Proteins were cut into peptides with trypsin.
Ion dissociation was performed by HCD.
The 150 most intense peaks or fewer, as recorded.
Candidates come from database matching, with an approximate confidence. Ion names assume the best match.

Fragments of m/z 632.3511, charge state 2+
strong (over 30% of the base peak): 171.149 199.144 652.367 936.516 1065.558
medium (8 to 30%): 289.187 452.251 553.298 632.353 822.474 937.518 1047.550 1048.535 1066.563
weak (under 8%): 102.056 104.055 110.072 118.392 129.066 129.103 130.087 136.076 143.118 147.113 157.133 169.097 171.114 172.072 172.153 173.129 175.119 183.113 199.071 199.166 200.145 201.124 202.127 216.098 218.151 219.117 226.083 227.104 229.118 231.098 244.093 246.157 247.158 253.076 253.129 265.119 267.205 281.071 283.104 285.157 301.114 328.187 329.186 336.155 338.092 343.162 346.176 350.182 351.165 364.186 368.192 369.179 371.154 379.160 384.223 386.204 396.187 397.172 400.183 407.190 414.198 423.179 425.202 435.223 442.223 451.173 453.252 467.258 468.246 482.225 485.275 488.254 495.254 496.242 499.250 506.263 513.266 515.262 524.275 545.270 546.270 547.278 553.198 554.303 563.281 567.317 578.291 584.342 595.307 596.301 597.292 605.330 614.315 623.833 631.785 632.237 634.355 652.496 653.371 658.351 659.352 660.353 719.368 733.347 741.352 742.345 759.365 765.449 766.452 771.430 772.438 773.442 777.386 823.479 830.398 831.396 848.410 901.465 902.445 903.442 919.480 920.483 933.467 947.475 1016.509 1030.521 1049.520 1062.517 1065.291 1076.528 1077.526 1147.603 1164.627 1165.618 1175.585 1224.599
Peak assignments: imm. E (102.056), y1-H2O (129.103), y1-NH3 (130.087), imm. Y (136.076), internal GI-CO (143.118), y1 (147.113), internal GI (171.114), a2 (171.149), internal NG (172.072), a2 isotope (172.153), b2 (199.144), b2 isotope (200.145), y2-NH3 (201.124), y2-NH3 isotope (202.127), internal EN-CO (216.098), y2 (218.151), internal EN-H2O (226.083), internal VE (229.118), internal EN (244.093), internal TY (265.119), internal ENG-H2O (283.104), internal NGI (285.157), y3 (289.187), internal ENG (301.114), b3 (328.187), internal TYA (336.155), internal VEN (343.162), internal VTY-H2O (346.176), internal VTY (364.186), internal NGIV (384.223), internal VENG (400.183), internal TYAA (407.190), internal ENGI (414.198), b4-NH3 (425.202), y4-NH3 (435.223), y4 (452.251), y4 isotope (453.252), b5-NH3 (482.225), b5 (499.250), y10-H2O++ (524.275), y5 (553.298), y5 isotope (554.303), b6-NH3 (595.307), precursor-NH3++ (623.833), precursor++ (632.353), y6-H2O (634.355), y6 (652.367), y6 isotope (653.371), y7 (765.449), y7 isotope (766.452), y8 (822.474), y8 isotope (823.479), y9 (936.516), y9 isotope (937.518), y10-H2O (1047.550), y10-NH3 (1048.535), y10 (1065.558), y10 isotope (1066.563), y11-NH3 (1147.603), y11 (1164.627)
Match: VVENGIVTYAAK (99%)
Molecular formula: C57H94N14O18; Mass error: +0.5 ppm; Matched intensity: 77%; Bonds covered: 11 of 11; Specificity: one end was not made by the enzyme; Order taken from the database: none